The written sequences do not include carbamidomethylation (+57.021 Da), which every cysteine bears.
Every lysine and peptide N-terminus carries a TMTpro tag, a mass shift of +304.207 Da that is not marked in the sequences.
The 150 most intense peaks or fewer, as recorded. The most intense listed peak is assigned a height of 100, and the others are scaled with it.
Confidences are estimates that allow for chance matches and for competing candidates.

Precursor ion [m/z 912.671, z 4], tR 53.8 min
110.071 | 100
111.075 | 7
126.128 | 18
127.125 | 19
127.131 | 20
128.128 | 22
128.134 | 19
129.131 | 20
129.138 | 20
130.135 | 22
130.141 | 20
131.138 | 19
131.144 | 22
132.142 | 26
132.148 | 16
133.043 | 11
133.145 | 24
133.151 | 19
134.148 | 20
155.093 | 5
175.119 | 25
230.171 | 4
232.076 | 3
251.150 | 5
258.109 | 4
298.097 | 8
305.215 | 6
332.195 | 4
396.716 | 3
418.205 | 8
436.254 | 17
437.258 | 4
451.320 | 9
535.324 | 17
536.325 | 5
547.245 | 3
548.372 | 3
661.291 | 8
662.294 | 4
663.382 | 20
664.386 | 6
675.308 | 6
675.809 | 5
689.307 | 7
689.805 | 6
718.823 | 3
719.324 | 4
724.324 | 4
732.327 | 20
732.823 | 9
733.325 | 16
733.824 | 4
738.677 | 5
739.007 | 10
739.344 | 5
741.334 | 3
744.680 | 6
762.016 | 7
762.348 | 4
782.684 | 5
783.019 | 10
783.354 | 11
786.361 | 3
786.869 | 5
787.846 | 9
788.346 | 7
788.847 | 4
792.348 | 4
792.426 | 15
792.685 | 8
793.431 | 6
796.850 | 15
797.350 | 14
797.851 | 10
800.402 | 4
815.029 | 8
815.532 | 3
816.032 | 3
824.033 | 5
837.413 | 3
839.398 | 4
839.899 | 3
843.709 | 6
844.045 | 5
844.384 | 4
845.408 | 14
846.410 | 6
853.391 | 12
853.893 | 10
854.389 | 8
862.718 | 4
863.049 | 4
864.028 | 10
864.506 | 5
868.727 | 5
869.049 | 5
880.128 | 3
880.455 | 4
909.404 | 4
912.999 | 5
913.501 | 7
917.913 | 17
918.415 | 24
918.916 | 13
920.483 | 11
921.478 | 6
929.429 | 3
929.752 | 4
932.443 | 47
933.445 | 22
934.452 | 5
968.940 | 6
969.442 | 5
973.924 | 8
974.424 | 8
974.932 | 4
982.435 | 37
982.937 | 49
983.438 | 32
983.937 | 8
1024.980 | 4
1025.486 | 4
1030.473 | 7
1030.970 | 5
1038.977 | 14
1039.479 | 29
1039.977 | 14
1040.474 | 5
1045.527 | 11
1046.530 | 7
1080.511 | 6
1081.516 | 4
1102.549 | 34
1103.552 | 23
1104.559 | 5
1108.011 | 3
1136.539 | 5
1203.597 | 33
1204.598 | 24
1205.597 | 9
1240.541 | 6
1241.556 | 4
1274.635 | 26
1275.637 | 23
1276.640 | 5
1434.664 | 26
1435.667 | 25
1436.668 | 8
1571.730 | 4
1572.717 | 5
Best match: MVQEQCCHSQLEELHCATGISLANEQDR
Match probability: 99%
Not ruled out: n/a
PTMs: only the fixed ones; Elemental formula: C141[13C]7H240N44[15N]2O53S4; Calculated monoisotopic mass: 3646.6557 Da; Intensity explained: 84%; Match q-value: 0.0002; Protein match: Fibulin-1 (FBLN1, P23142); Organism: Homo sapiens; Observed mass: 3646.655 Da
Peaks accounted for:
  110.071 immonium H
  111.075 immonium H isotope
  126.128 reporter
  127.125 reporter
  127.131 reporter
  128.128 reporter
  128.134 reporter
  129.131 reporter
  129.138 reporter
  130.135 reporter
  130.141 reporter
  131.138 reporter
  131.144 reporter
  132.142 reporter
  132.148 reporter
  133.043 immonium C(cam)
  133.145 reporter
  133.151 reporter
  134.148 reporter
  175.119 y1
  232.076 internal-CA
  251.150 internal-LH
  258.109 internal-QE
  298.097 internal-CH
  305.215 intact tag
  418.205 y3
  436.254 b1
  437.258 b1 isotope
  535.324 b2
  536.325 b2 isotope
  547.245 y4
  661.291 y5
  662.294 y5 isotope
  663.382 b3
  664.386 b3 isotope
  689.307 b8²⁺
  689.805 b8²⁺ isotope
  732.327 y6
  733.325 y6 isotope
  738.677 b15³⁺
  739.007 b15³⁺ isotope
  739.344 b15³⁺ 2nd isotope
  786.361 y14²⁺
  786.869 y14²⁺ isotope
  787.846 b10-H2O²⁺
  788.346 b10-H2O²⁺ isotope
  788.847 b10-H2O²⁺ 2nd isotope
  792.426 b4
  793.431 b4 isotope
  796.850 b10²⁺
  797.350 b10²⁺ isotope
  797.851 b10²⁺ 2nd isotope
  845.408 y7
  846.410 y7 isotope
  853.391 b11²⁺
  853.893 b11²⁺ isotope
  854.389 b11²⁺ 2nd isotope
  909.404 b12-NH3²⁺
  917.913 b12²⁺
  918.415 b12²⁺ isotope
  918.916 b12²⁺ 2nd isotope
  920.483 b5
  921.478 b5 isotope
  932.443 y8
  933.445 y8 isotope
  934.452 y8 2nd isotope
  973.924 b13-NH3²⁺
  974.424 b13-NH3²⁺ isotope
  974.932 b13-NH3²⁺ 2nd isotope
  982.435 b13²⁺
  982.937 b13²⁺ isotope
  983.438 b13²⁺ 2nd isotope
  983.937 b13²⁺ 3rd isotope
  1030.473 b14-NH3²⁺
  1030.970 b14-NH3²⁺ isotope
  1038.977 b14²⁺
  1039.479 b14²⁺ isotope
  1039.977 b14²⁺ 2nd isotope
  1040.474 b14²⁺ 3rd isotope
  1045.527 y9
  1046.530 y9 isotope
  1080.511 b6
  1081.516 b6 isotope
  1102.549 y10
  1103.552 y10 isotope
  1104.559 y10 2nd isotope
  1203.597 y11
  1204.598 y11 isotope
  1205.597 y11 2nd isotope
  1240.541 b7
  1274.635 y12
  1275.637 y12 isotope
  1276.640 y12 2nd isotope
  1434.664 y13
  1435.667 y13 isotope
  1436.668 y13 2nd isotope
  1571.730 y14

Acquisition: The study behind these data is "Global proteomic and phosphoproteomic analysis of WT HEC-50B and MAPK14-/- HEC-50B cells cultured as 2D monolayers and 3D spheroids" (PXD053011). Organism(s): Homo sapiens. Recorded for this sample: strain: HEC-50B; material: cells; time: 12 days culture; extract: phosphopeptides (Fe-NTA enrichment); mixed conditions: wild type and MAPK14 knockout, 2D monolayer and 3D spheroid; fraction: 4. The proteins had been digested by trypsin. The peptide ions were fragmented by HCD; the mass spectrometer was Orbitrap Exploris 480.